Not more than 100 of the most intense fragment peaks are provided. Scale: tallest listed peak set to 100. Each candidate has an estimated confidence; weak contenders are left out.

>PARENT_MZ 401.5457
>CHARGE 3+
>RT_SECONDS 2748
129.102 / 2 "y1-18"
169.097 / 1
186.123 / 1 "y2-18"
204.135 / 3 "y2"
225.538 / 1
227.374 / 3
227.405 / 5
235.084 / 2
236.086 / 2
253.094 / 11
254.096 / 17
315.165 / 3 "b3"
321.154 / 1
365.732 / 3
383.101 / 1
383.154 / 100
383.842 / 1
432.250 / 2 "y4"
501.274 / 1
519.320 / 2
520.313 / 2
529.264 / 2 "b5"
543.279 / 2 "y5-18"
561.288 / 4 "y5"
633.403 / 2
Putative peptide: AKDDVIEVEGK, probability 0.90
Modifications: none; Monoisotopic mass: 1201.6190 Da; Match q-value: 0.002; Residues the ladder does not order: A1-D3, D4-V5, V8-E9, G10-K11

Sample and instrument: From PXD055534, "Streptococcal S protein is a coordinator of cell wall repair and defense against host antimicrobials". Derived from Streptococcus pneumoniae D39. The study examines how the conserved streptococcal S protein (Ess) coordinates cell wall repair and modification in Streptococcus pneumoniae. Proteins interacting with the S protein were identified by GFP-Trap pull-down of a GFP-Ess fusion strain compared with a strain expressing GFP alone as a negative control, followed by LC-MS/MS. Conditions of this sample: strain: D39; material: cell lysate; medium: C+Y medium; time: exponential phase (OD600 0.2); extract: GFP-Trap pull-down. Protease for the digest: trypsin. The measurements were made on Orbitrap Exploris 480.